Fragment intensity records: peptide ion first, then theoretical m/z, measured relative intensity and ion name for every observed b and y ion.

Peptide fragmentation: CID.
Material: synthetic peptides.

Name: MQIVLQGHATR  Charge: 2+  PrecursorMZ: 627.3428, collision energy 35
260.106	46	b2
271.146	1	y5(2+)
276.167	7	y2
347.204	13	y3
373.190	51	b3
391.717	6	y7(2+)
441.251	11	y8(2+)
454.245	5	b8(2+)
472.259	22	b4
484.263	38	y4
497.793	48	y9(2+)
540.287	7	b10(2+)
541.284	88	y5
561.823	13	y10(2+)
585.343	20	b5
669.343	69	y6
713.401	14	b6
770.423	25	b7
782.427	100	y7
881.495	94	y8
907.482	13	b8
978.519	12	b9
994.579	65	y9
1079.567	8	b10
1122.638	2	y10

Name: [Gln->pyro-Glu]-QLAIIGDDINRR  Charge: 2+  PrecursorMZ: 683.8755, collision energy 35
296.160	12	b3
331.220	4	y2
394.704	11	y6(2+)
409.245	84	b4
423.215	14	y7(2+)
445.263	7	y3
479.757	37	y8(2+)
522.329	27	b5
536.299	23	y9(2+)
558.347	100	y4
571.817	23	y10(2+)
579.350	7	b6
628.359	2	y11(2+)
673.374	36	y5
788.401	4	y6
809.404	5	b8
845.422	12	y7
922.488	2	b9
958.506	7	y8
1192.632	25	b11

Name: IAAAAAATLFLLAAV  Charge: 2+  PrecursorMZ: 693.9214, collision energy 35
256.166	18	b3
260.160	27	y3
327.203	18	b4
373.245	18	y4
398.240	45	b5
469.277	64	b6
486.329	45	y5
540.314	64	b7
633.397	91	y6
641.362	73	b8
746.481	55	y7
754.446	82	b9
847.529	55	y8
901.514	55	b10
918.566	27	y9
989.603	27	y10
1014.598	82	b11
1060.640	36	y11
1127.682	100	b12
1131.677	9	y12
1198.719	91	b13
1269.757	36	b14
1273.751	27	y14

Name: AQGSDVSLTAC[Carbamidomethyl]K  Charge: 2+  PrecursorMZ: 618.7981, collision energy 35
200.103	11	b2
257.124	4	b3
307.143	7	y2
344.156	2	b4
378.181	12	y3
389.710	1	y7(2+)
459.183	7	b5
479.228	25	y4
490.740	3	y9(2+)
519.250	4	y10(2+)
558.252	10	b6
583.280	15	y11(2+)
592.312	22	y5
645.284	4	b7
679.344	44	y6
758.368	9	b8
778.413	17	y7
859.416	4	b9
893.440	14	y8
930.453	3	b10
980.472	11	y9
1037.493	100	y10
1090.483	5	b11

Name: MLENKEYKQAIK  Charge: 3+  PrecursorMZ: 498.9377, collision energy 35
147.113	2	y1
245.132	8	b2
260.197	2	y2
331.234	2	y3
374.174	2	b3
375.729	35	y6(2+)
440.250	2	y7(2+)
454.713	3	b7(2+)
459.293	6	y4
488.217	4	b4
504.298	1	y8(2+)
518.760	1	b8(2+)
561.319	10	y9(2+)
582.790	1	b9(2+)
587.388	4	y5
616.312	2	b5
618.308	8	b10(2+)
625.841	100	y10(2+)
674.850	10	b11(2+)
682.383	93	y11(2+)
745.355	16	b6
750.451	3	y6
879.493	2	y7
908.418	3	b7

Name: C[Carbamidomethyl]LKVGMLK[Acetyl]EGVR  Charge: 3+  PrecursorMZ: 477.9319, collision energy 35
175.119	6	y1
230.629	1	y4(2+)
274.187	11	y2
315.682	22	y5(2+)
331.209	46	y3
345.177	5	b6(2+)
372.224	34	y6(2+)
401.719	11	b7(2+)
402.217	12	b3
437.744	6	y7(2+)
460.251	100	y4
466.255	11	y8(2+)
486.772	16	b8(2+)
501.285	3	b4
515.789	6	y9(2+)
551.293	28	b9(2+)
558.307	8	b5
579.837	40	y10(2+)
629.338	4	b11(2+)
630.357	46	y5
636.379	2	y11(2+)
689.347	26	b6
743.441	9	y6
802.431	11	b7
972.537	2	b8

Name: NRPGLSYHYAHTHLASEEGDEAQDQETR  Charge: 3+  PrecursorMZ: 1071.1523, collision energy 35
405.209	4	y3
424.199	1	y7(2+)
425.226	1	b4
463.236	5	b8(2+)
533.268	60	y4
538.310	5	b5
544.767	3	b9(2+)
546.234	2	y9(2+)
580.286	4	b10(2+)
625.342	4	b6
639.266	4	y11(2+)
648.295	23	y5
699.339	12	b12(2+)
703.787	3	y12(2+)
747.303	3	y13(2+)
767.869	53	b13(2+)
776.353	16	y6
782.822	2	y14(2+)
788.405	15	b7
824.411	71	b14(2+)
839.364	2	y15(2+)
847.390	38	y7
859.929	76	b15(2+)
903.445	6	b16(2+)
907.893	43	y16(2+)
925.464	40	b8
958.417	44	y17(2+)
967.966	17	b17(2+)
976.433	88	y8
1026.946	22	y18(2+)
1032.488	72	b18(2+)
1060.999	19	b19(2+)
1062.465	25	y19(2+)
1088.527	27	b9
1091.460	15	y9
1118.512	100	b20(2+)
1143.997	12	y20(2+)
1148.481	75	y10
1159.564	49	b10
1183.033	23	b21(2+)
1212.526	12	y21(2+)
1218.552	13	b22(2+)
1277.524	41	y11
1282.581	20	b23(2+)
1294.058	5	y22(2+)
1296.623	36	b11
1337.574	7	y23(2+)
1340.095	92	b24(2+)
1394.116	2	y24(2+)
1397.671	18	b12
1406.567	23	y12
1422.626	5	y25(2+)
1468.645	46	b26(2+)
1471.153	42	y26(2+)
1493.599	59	y13
1519.169	5	b27(2+)
1534.730	7	b13
1549.203	4	y27(2+)
1564.636	77	y14
1647.814	2	b14
1677.720	32	y15
1718.851	1	b15
1814.779	11	y16
1915.826	7	y17

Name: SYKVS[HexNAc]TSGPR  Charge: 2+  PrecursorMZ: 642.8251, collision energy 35
251.103	5	b2
272.172	4	y2
329.193	13	y3
379.198	19	b3
416.225	100	y4
478.266	74	b4
517.273	92	y5
555.769	4	b9(2+)
599.309	6	y9(2+)
768.377	1	b5
807.384	72	y6
869.425	1	b6
906.453	65	y7
1013.479	2	b8
1034.548	11	y8

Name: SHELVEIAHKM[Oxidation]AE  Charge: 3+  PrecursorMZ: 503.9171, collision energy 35
148.060	1	y1
219.098	3	y2
225.098	29	b2
316.147	9	y5(2+)
348.172	3	b6(2+)
351.666	7	y6(2+)
354.141	11	b3
366.133	1	y3
404.714	4	b7(2+)
408.208	16	y7(2+)
440.232	7	b8(2+)
467.225	11	b4
472.729	8	y8(2+)
494.228	17	y4
522.263	5	y9(2+)
566.293	9	b5
572.809	7	b10(2+)
578.805	28	y10(2+)
631.287	22	y5
643.326	100	y11(2+)
646.327	7	b11(2+)
681.845	64	b12(2+)
695.336	21	b6
702.324	16	y6
711.856	1	y12(2+)
808.420	7	b7
815.408	3	y7
879.457	5	b8
944.451	1	y8

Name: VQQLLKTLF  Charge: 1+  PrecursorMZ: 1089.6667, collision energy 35
356.193	5	b3
469.277	13	b4
508.313	12	y4
582.361	40	b5
621.397	8	y5
710.456	11	b6
734.481	5	y6
811.504	56	b7
862.540	5	y7
924.588	100	b8

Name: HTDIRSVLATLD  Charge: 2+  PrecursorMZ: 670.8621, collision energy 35
239.114	5	b2
247.129	6	y2
348.177	4	y3
354.141	8	b3
355.683	4	b6(2+)
405.217	4	b7(2+)
419.214	5	y4
461.759	11	b8(2+)
467.225	4	b4
494.295	2	y9(2+)
497.277	32	b9(2+)
532.298	9	y5
547.801	100	b10(2+)
602.333	4	y11(2+)
604.343	83	b11(2+)
623.326	5	b5
631.366	6	y6
710.358	2	b6
809.426	12	b7
874.499	6	y8
922.510	21	b8
987.583	22	y9
993.548	22	b9
1094.595	14	b10
1102.610	16	y10
1203.658	11	y11

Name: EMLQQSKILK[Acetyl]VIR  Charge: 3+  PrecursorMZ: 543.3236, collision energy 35
175.119	12	y1
261.090	4	b2
279.192	12	y4(2+)
288.203	38	y2
335.734	27	y5(2+)
374.174	5	b3
387.271	64	y3
392.276	10	y6(2+)
423.213	2	b7(2+)
456.324	66	y7(2+)
479.755	9	b8(2+)
499.840	61	y8(2+)
502.233	2	b4
536.297	6	b9(2+)
557.377	100	y4
563.869	67	y9(2+)
621.350	11	b10(2+)
627.898	42	y10(2+)
630.292	1	b5
670.461	62	y5
684.440	38	y11(2+)
727.426	5	b12(2+)
749.961	3	y12(2+)
783.545	12	y6
845.419	3	b7
958.503	3	b8
1071.587	5	b9

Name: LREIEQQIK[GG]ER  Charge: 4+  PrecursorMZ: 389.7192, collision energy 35
175.119	14	y1
200.121	1	b3(2+)
256.663	8	b4(2+)
263.152	1	y5(3+)
270.192	6	b2
273.653	25	y3(2+)
304.162	25	y2
305.838	7	y6(3+)
321.184	41	b5(2+)
330.195	33	y4(2+)
348.853	3	y7(3+)
394.225	6	y5(2+)
399.235	13	b3
418.238	10	b9(3+)
449.243	100	b7(2+)
458.254	41	y6(2+)
481.595	43	y10(3+)
505.785	9	b8(2+)
512.319	27	b4
522.775	33	y7(2+)
546.299	27	y3
579.317	2	y8(2+)
641.362	9	b5
643.839	1	y9(2+)
659.383	4	y4
769.420	1	b6
787.442	1	y5
897.479	2	b7